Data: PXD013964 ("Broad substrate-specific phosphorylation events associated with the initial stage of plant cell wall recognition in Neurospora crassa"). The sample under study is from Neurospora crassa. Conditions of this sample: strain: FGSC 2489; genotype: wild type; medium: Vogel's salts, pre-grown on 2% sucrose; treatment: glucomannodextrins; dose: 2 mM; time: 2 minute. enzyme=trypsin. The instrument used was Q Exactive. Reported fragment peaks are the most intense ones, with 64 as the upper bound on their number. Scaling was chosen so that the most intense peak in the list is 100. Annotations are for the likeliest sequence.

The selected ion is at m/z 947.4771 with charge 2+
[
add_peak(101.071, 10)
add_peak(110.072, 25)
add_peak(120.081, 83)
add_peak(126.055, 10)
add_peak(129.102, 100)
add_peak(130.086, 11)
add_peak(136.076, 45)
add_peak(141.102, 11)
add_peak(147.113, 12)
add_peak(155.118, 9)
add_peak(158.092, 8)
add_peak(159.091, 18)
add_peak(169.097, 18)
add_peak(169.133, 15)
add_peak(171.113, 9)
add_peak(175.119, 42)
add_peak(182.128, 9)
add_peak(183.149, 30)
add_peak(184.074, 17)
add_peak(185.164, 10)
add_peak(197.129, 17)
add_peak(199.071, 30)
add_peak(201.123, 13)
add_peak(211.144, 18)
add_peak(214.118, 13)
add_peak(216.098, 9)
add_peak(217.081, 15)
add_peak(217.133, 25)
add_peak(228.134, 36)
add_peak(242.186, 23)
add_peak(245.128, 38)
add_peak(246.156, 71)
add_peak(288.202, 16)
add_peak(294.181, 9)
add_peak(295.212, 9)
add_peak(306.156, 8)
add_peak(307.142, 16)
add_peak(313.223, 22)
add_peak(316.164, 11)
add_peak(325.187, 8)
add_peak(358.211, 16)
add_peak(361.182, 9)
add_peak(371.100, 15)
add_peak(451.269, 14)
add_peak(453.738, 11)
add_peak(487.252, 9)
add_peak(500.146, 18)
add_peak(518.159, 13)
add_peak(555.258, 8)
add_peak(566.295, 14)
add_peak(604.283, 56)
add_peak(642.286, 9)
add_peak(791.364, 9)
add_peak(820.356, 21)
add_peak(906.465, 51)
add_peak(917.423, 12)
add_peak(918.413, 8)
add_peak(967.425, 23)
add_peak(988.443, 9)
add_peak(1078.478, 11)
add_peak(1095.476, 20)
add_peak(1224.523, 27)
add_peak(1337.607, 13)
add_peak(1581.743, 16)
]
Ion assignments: {"175.119": "y1", "246.156": "y2", "361.182": "y3", "604.283": "y5", "820.356": "y7", "967.425": "y8", "1095.476": "y9", "1224.523": "y10", "1337.607": "y11", "1581.743": "y13", "791.364": "y13^2+", "242.186": "b2", "313.223": "b3", "158.092": "y1-17", "295.212": "b3-18", "316.164": "internal APF", "358.211": "internal PFL", "487.252": "internal PFLE", "101.071": "Q immonium", "120.081": "F immonium", "159.091": "W immonium"}
Rank 1: LKAPFLEQFTDGWDAR
Confidence: 99%
Not ruled out: none found
Calculated monoisotopic mass: 1892.9421 Da
Precursor mass error: -1.3 ppm
Share of listed intensity explained: 39%
Protein match: Calreticulin (NCU09265, Q7SF45)
Residues: 57-72
Precursor neutral mass: 1892.940 Da
Order not fixed by the main ion series: L1-K2, P4-F5, T10-D11, G12-W13